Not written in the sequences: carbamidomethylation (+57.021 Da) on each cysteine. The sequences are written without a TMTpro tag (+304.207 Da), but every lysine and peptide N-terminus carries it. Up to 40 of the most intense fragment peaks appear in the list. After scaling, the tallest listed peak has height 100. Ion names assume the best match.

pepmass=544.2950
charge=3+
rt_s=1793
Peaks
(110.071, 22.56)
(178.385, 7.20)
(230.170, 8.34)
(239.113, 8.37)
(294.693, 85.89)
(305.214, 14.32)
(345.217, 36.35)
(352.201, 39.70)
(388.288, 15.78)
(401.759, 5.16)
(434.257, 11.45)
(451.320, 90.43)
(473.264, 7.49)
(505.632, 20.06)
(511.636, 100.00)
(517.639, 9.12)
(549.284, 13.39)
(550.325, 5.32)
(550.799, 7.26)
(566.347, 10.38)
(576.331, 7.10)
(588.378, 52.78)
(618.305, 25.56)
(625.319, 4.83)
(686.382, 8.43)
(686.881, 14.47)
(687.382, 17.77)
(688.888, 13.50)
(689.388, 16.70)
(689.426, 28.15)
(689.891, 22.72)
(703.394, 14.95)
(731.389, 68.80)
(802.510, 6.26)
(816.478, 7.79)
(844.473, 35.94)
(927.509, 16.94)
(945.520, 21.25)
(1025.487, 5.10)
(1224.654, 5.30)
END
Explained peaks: 511.636 -> prec-H3PO4(3+) | 451.320 -> y1 | 294.693 -> y2(2+) | 731.389 -> b4-H3PO4 | 588.378 -> y2 | 352.201 -> internal LTH | 345.217 -> y3(2+) | 844.473 -> b5-H3PO4 | 689.426 -> y3 | 618.305 -> b3-H3PO4 | 110.071 -> immonium H | 945.520 -> b6-H3PO4 | 305.214 -> tag ion | 549.284 -> b2 | 434.257 -> b1 | 239.113 -> internal TH | 802.510 -> y4 | 550.325 -> y7-H3PO4(2+) | 401.759 -> y4(2+) | 1025.487 -> b6-H2O
Possible identities:
  EDS(+79.97)LLTHK: almost certain
Molecular formula: C56[13C]14H118N13[15N]4O24P | Theoretical neutral mass: 1629.8624 Da | Share of listed intensity explained: 74% | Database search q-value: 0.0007 | Protein: Band 4.1-like protein 5 (Epb41l5, Q8BGS1) | Precursor neutral mass: 1629.863 Da | Order not shown by the fragments: S3-L4

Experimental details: This sample is of Mus musculus origin. Experimental condition: strain: Collaborative Cross strains (mixed in multiplex); material: kidney; treatment: fasted 6 hours; extract: Fe-NTA phosphopeptide enrichment; multiplexed samples: male and female mice of 58 Collaborative Cross strains plus pooled reference. Peptides were produced with trypsin as the protease. The spectra were recorded with HCD fragmentation.